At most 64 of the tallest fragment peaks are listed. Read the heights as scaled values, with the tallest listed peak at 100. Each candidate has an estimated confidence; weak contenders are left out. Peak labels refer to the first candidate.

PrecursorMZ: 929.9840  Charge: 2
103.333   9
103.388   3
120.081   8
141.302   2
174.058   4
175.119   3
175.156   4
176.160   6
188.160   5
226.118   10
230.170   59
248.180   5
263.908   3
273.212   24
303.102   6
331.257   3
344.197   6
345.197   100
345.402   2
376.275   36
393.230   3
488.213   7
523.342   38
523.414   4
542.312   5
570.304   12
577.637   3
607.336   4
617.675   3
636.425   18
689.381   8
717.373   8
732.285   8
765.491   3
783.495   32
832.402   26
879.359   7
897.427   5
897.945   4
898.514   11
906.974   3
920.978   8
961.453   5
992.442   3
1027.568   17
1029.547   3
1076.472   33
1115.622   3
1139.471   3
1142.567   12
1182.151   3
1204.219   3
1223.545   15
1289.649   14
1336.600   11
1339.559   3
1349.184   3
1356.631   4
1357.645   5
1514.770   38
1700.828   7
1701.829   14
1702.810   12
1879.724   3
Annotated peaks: 376.275 = y(1) +K(tmt), 523.342 = y(2) +F, 636.425 = y(3) +I, 783.495 = y(4) +F, 898.514 = y(5) +D, 1027.568 = y(6) +E, 1289.649 = y(8) +FD, 1514.770 = y(10) +PQ, 345.197 = b(1) +(tmt)-D, 570.304 = b(3) +PQ, 717.373 = b(4) +F, 832.402 = b(5) +D, 961.453 = b(6) +E, 1076.472 = b(7) +D, 1223.545 = b(8) +F, 542.312 = a(3), 689.381 = a(4), 920.978 = p-H2O^2+, 226.118 = int(PQ), 488.213 = int(PQFD), 732.285 = int(PQFDED), 120.081 = F immonium, 230.170 = cleaved tag
Rank 1: (tmt)-DPQFDEDFIFK(tmt) (very strong, 99%)
Modifications: a TMT 6/10/11-plex tag on the N-terminus and a TMT 6/10/11-plex tag on K11; Formula: C82[13C]8H129N15[15N]2O25; Calculated monoisotopic mass: 1857.9555 Da; Cleavages seen: 9 of 10; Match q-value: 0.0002; Protein: 5'-3' exoribonuclease 2 (XRN2, Q5ZIP4); Position in protein: 756-766; Protein's organism: Gallus gallus; Precursor neutral mass: 1857.953 Da

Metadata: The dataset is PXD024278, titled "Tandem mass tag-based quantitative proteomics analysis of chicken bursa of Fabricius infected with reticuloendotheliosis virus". The sample is from Gallus gallus. Recorded for this sample: strain: specific-pathogen-free chicken; material: bursa of Fabricius; fraction: 5. Digestion enzyme: trypsin. The peptide ions were fragmented by HCD; the mass spectrometer was Q Exactive Plus.